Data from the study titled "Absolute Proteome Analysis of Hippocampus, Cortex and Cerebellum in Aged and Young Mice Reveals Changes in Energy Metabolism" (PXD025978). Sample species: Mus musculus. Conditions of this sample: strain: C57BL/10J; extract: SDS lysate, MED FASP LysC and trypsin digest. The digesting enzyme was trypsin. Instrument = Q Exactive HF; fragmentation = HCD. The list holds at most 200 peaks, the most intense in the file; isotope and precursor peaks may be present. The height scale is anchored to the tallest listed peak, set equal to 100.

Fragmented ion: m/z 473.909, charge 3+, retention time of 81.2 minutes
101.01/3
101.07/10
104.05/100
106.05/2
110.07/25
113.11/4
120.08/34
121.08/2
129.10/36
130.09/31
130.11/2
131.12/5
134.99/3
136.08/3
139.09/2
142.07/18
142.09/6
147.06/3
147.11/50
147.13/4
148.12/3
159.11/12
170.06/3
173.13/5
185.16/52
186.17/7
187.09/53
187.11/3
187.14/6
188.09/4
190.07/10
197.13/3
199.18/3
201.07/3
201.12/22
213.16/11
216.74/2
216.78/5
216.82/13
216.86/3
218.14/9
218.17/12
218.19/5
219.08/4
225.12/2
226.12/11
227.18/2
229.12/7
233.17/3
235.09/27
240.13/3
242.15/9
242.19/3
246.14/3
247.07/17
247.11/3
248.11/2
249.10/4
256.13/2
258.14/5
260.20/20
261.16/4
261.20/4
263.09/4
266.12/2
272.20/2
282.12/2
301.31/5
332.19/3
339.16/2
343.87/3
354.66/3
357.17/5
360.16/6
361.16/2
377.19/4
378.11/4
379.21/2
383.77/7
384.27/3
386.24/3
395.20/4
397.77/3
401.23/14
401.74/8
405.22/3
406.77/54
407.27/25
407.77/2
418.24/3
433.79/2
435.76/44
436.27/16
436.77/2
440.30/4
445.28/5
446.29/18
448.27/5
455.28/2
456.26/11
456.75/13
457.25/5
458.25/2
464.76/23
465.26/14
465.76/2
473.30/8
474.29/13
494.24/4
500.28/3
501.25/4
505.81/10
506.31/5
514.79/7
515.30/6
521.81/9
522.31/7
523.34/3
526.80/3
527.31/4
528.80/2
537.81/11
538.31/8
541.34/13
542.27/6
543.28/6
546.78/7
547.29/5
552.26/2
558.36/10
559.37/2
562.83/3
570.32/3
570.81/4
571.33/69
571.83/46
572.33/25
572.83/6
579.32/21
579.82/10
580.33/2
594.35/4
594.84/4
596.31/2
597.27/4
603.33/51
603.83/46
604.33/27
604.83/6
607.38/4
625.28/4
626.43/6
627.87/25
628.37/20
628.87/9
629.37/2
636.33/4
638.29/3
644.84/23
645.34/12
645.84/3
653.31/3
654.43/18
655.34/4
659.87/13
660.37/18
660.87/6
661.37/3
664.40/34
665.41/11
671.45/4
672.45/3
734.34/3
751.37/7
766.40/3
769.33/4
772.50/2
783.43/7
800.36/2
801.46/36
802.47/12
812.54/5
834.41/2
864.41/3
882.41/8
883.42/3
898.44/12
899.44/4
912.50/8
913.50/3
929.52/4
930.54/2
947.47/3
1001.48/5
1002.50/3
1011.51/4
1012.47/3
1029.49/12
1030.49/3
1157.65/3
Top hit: MMDLQHGSLFLK
Confidence in the match: very high, 99%
Other contenders: nothing close
Mods: none | Elemental formula: C63H102N16O17S2 | Monoisotopic mass: 1418.7050 Da | Matched intensity: 32% | Protein: L-lactate dehydrogenase A chain (Ldha, P06151) | Location: 62-73 | Species: Mus musculus | Peptide ends: one end was not made by the enzyme | Order not shown by the fragments: S8-F10
Ions assigned:
147.11: y(1)
260.20: y(2)
607.38: y(5)
664.40: y(6)
801.46: y(7)
401.23: y(7)++
929.52: y(8)
521.81: y(9)++
579.32: y(10)++
644.84: y(11)++
263.09: b(2)
378.11: b(3)
129.10: y(1)-H2O
130.09: y(1)-NH3
242.19: y(2)-H2O
912.50: y(8)-NH3
456.26: y(8)-H2O++
456.75: y(8)-NH3++
570.32: y(10)-H2O++
636.33: y(11)-NH3++
235.09: a(2)
240.13: internal GSL-H2O
258.14: internal GSL
282.12: internal HGS
360.16: internal MDL
379.21: internal LQH
395.20: internal HGSL
494.24: internal DLQH
101.07: Q immonium
104.05: M immonium
110.07: H immonium
120.08: F immonium
121.08: F immonium iso1
130.11: y(1)-H2O iso1
148.12: y(1) iso1
261.20: y(2) iso1
361.16: internal MDL iso1
401.74: y(7)++ iso1
457.25: y(8)-NH3++ iso1
522.31: y(9)++ iso1
579.82: y(10)++ iso1
645.34: y(11)++ iso1
645.84: y(11)++ iso2
665.41: y(6) iso1
802.47: y(7) iso1
913.50: y(8)-NH3 iso1